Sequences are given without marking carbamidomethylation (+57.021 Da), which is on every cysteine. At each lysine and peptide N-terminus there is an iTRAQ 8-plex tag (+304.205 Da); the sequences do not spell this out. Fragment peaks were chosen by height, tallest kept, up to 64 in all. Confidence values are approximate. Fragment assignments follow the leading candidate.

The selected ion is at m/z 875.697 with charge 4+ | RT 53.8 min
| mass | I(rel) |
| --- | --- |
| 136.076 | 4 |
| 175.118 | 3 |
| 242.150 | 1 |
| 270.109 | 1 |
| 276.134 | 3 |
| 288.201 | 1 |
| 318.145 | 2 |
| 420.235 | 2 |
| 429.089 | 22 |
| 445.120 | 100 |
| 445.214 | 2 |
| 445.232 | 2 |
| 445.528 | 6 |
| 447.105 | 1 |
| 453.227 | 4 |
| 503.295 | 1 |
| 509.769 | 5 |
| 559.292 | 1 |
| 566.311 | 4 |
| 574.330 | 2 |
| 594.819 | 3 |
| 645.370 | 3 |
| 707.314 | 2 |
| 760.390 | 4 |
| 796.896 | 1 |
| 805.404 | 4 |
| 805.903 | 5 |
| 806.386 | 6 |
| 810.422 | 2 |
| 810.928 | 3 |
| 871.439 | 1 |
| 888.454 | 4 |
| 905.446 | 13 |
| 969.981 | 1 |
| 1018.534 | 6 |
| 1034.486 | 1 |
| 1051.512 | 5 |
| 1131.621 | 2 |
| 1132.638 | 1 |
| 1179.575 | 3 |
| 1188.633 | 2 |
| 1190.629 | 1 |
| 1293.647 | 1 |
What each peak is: [(175.118, "y(1)"), (288.201, "y(2)"), (503.295, "y(4)"), (574.330, "y(5)"), (645.370, "y(6)"), (760.390, "y(7)"), (888.454, "y(8)"), (1051.512, "y(9)"), (1179.575, "y(10)"), (805.404, "y(14)++"), (420.235, "b(1)"), (707.314, "b(4)"), (806.386, "b(5)"), (905.446, "b(6)"), (1018.534, "b(7)"), (1131.621, "b(8)"), (1188.633, "b(9)"), (1034.486, "y(9)-NH3"), (796.896, "y(14)-NH3++"), (871.439, "precursor-NH3++++"), (270.109, "int GDP"), (318.145, "int PGY"), (559.292, "int PGYLQ"), (136.076, "Y immonium"), (805.903, "y(14)++ M+1"), (1132.638, "b(8) M+1")]
Proposed peptide: DGDDVVILGVFQGVGDPGYLQYQDAANTLR
Confidence: almost certain, 99%
Mods: only the fixed ones
Matched intensity: 33%
Bond coverage: 17 of 29
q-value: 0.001
Protein: Protein disulfide-isomerase A4 (Pdia4, P38659)
Protein positions: 300-329
Measured neutral mass: 3498.759 Da

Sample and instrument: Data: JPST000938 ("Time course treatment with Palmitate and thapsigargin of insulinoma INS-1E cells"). Material from Rattus rattus was analysed. Conditions of this sample: material: INS-1E insulinoma cells; strain: INS-1E. The proteins had been digested by trypsin. Note that the data were acquired on LTQ Orbitrap Velos with HCD fragmentation.